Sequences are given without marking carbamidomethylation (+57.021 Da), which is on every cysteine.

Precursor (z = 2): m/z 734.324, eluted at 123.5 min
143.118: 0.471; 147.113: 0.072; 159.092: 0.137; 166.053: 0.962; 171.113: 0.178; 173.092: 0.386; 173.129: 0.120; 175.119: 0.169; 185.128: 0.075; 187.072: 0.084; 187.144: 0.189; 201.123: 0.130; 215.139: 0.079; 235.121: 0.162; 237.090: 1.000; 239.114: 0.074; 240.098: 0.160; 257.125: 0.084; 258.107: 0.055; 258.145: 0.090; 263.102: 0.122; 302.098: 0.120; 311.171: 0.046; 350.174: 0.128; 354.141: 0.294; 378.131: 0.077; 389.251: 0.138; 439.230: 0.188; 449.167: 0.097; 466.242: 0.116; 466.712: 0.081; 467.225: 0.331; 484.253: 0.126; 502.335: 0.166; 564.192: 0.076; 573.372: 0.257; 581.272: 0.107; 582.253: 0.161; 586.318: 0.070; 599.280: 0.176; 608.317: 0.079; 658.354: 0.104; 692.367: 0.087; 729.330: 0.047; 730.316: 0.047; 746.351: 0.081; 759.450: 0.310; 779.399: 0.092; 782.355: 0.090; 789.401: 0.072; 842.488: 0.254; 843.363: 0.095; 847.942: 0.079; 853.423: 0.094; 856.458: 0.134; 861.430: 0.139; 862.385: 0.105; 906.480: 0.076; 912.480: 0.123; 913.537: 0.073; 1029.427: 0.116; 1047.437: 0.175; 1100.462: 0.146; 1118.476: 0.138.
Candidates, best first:
* QQNIDFDADALAM(+15.99) - confident, 99%
Intensity explained: 53%
Bonds covered: 8 of 12
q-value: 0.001
Protein's organism: Bdellovibrio bacteriovorus
Precursor neutral mass: 1466.633 Da
Specificity: one end was not made by the enzyme
Marked peaks: 166.053: y1 | 173.092: y2-CH4SO | 185.128: AL internal | 187.072: DA internal | 237.090: y2 | 239.114: b2-H2O | 240.098: b2-NH3 | 257.125: b2 | 258.107: ADA internal | 263.102: DF internal | 302.098: DAD internal | 350.174: y3 | 354.141: b3-NH3 | 378.131: DFD internal | 449.167: DFDA internal | 466.242: b4-H2O | 467.225: b4-NH3 | 484.253: b4 | 581.272: b5-H2O | 582.253: b5-NH3 | 599.280: b5 | 746.351: b6 | 843.363: b7-H2O | 1029.427: b9-H2O | 1047.437: b9 | 1100.462: b10-H2O | 1118.476: b10

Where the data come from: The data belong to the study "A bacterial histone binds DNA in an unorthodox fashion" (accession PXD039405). Recorded for this sample: organism: Bdellovibrio bacteriovorus; material: cells; extract: whole cell extract; method: Q Exactive, HCD, 120 min gradient. Peptides were generated by digestion with trypsin. These are HCD spectra.